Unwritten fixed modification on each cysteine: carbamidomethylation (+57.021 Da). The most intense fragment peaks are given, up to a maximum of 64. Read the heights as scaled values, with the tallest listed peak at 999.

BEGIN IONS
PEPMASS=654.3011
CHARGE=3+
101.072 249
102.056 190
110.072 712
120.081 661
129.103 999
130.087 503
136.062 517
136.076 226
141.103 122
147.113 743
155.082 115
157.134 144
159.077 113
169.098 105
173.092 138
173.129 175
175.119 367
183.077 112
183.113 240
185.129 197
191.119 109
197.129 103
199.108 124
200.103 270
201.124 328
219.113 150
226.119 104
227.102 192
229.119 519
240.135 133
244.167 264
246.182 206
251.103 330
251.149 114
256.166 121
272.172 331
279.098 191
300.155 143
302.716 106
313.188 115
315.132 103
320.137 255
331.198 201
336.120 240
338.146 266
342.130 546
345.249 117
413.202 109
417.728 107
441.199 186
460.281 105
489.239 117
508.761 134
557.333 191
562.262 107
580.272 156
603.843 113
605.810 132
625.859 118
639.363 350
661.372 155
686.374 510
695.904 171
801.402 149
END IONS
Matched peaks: {"a1": 102.056, "imm. H": 110.072, "y1-H2O": 129.103, "y1-NH3": 130.087, "y1": 147.113, "a2": 173.092, "y3²⁺": 173.129, "b2-H2O": 183.077, "b4²⁺": 226.119, "y2": 246.182, "b3-H2O": 320.137, "b3": 338.146, "internal DPE": 342.130, "y3": 345.249, "internal VDPE": 441.199, "y4": 460.281, "b5-H2O": 562.262, "b5": 580.272, "y6": 686.374, "y7": 801.402}
Peptide call: EAHLEKEGS[Phospho]VDPEDVVK - high
Elemental formula: C80H130N21O34P; Calculated monoisotopic mass: 1959.8827 Da; Precursor error: -0.6 ppm; Matched intensity: 41%; Bond coverage: 9 of 16; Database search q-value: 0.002; Source protein: H/ACA ribonucleoprotein complex subunit 2 (NCU08951, Q1K6L4); Location: 52-68; Taxon: Neurospora crassa; Cleavage: one end was not made by the enzyme

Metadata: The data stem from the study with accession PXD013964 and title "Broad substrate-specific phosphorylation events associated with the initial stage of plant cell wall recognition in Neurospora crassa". Organism: Neurospora crassa. Peptides were generated by digestion with trypsin. Instrument = Q Exactive.